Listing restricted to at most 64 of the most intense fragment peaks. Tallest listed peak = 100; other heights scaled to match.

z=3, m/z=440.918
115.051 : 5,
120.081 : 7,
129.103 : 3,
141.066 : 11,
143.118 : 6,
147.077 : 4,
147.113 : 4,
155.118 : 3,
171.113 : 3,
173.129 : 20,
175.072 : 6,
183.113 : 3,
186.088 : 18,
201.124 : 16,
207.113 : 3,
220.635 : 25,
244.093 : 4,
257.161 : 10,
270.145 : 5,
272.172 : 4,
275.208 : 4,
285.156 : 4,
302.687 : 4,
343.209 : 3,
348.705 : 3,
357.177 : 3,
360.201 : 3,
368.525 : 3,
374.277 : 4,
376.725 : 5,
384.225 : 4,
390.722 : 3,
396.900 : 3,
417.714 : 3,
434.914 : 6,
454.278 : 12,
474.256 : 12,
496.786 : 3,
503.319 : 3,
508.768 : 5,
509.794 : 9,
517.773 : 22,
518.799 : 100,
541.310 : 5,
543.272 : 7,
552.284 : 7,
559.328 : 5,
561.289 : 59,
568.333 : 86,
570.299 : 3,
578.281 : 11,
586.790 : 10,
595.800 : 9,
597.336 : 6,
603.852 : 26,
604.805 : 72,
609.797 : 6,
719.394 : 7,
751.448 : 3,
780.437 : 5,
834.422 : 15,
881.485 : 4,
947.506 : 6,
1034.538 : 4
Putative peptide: GGAVERPLTPAPR
Posterior probability: 99%
Calculated mass: 1319.7310 Da
Cleavages seen: 9 of 12
Neutral mass: 1319.732 Da
Order not fixed by the main ion series: P7-L8, P12-R13
Peak annotations:
y9(2+): 518.799
y10(2+): 568.333
y11(2+): 603.852
y4(2+): 220.635
b3: 186.088
y8(2+): 454.278
a4: 257.161
y9-18(2+): 509.794
parent-18(3+): 434.914
internal AV-28: 143.118
y5: 541.310
b2: 115.051
y10-18(2+): 559.328
b8: 780.437
internal TPA: 270.145
b4: 285.156
b9: 881.485
y2: 272.172
y3: 343.209
b6: 570.299
y7: 751.448
internal GAVE: 357.177
internal AV: 171.113
b8(2+): 390.722

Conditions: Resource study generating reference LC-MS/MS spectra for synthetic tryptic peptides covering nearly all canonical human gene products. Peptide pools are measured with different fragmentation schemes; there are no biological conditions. Conditions of this sample: run type: standard. The peptide ions were fragmented by HCD. Material: synthetic peptides.